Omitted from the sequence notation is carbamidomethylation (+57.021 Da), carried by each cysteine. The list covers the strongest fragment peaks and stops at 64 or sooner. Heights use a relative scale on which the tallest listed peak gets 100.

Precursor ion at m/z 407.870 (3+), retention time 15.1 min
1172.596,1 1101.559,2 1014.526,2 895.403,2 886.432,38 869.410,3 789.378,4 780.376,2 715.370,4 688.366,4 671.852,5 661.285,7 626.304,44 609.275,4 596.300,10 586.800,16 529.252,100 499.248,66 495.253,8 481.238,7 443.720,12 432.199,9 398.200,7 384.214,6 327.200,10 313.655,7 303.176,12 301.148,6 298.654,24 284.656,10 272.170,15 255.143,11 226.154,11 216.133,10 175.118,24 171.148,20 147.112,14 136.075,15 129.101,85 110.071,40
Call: TPKN[Deamidated]GPPPCPR
How sure: very high, 99%
Elemental formula: C52H84N16O16S | Monoisotopic mass: 1220.5972 Da | Protein: Host cell factor 1 (HCFC1, P51610) | Location: 127-137 | Species: Homo sapiens | Measured neutral mass: 1220.588 Da | Order taken from the database: T1-K3
Fragment assignments:
mz,ion
175.118,y1
226.154,int PK
255.143,y2-NH3
272.170,y2
298.654,b6++
301.148,int KN[Deamidated]G
313.655,y5++
327.200,b3
398.200,int PKN[Deamidated]G
432.199,y3
481.238,b5-H2O
495.253,int PKN[Deamidated]GP
499.248,b5
529.252,y4
596.300,b6
609.275,y5-NH3
626.304,y5
780.376,y7
895.403,y8

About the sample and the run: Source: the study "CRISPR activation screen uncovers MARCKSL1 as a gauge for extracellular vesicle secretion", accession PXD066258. Sampled organism(s): Homo sapiens. TurboID streptavidin pull-down gel bands; reduction, alkylation, in-gel trypsin digestion. Digestion protease: trypsin. MS/MS fragmentation: HCD.